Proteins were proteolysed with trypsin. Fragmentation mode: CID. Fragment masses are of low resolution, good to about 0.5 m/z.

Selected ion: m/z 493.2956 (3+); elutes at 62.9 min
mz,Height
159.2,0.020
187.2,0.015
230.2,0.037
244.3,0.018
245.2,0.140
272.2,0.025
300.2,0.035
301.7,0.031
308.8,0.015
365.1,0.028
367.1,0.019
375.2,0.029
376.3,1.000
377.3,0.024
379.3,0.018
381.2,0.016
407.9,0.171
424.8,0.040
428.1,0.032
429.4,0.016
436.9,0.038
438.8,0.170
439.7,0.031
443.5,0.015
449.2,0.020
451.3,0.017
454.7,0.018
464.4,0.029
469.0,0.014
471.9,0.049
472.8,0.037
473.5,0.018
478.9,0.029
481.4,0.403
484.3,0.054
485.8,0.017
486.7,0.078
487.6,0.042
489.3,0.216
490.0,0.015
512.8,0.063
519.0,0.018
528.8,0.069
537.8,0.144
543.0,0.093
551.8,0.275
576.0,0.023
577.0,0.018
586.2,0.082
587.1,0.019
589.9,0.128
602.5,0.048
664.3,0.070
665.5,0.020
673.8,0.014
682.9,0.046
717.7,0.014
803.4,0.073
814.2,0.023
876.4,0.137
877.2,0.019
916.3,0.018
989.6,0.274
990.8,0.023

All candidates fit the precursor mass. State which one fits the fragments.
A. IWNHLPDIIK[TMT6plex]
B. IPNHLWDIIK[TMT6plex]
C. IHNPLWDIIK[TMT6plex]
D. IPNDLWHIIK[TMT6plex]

A, i.e. IWNHLPDIIK[TMT6plex]. The b and y ion matches total 18 for A, 13 for B, 13 for C and 11 for D.

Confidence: secure
Assignments: y1 376.3, y2 489.3, y2^2+ 245.2, y3 602.5, y3^2+ 301.7, y5^2+ 407.9, y6^2+ 464.4, y8^2+ 589.9, y9^2+ 682.9, b2 300.2, b5 664.3, b7 876.4, b7^2+ 438.8, b8 989.6, b9^2+ 551.8, b9-H2O^2+ 543.0, a2 272.2, imm. W 159.2, y1 iso1 377.3, b5 iso1 665.5, b8 iso1 990.8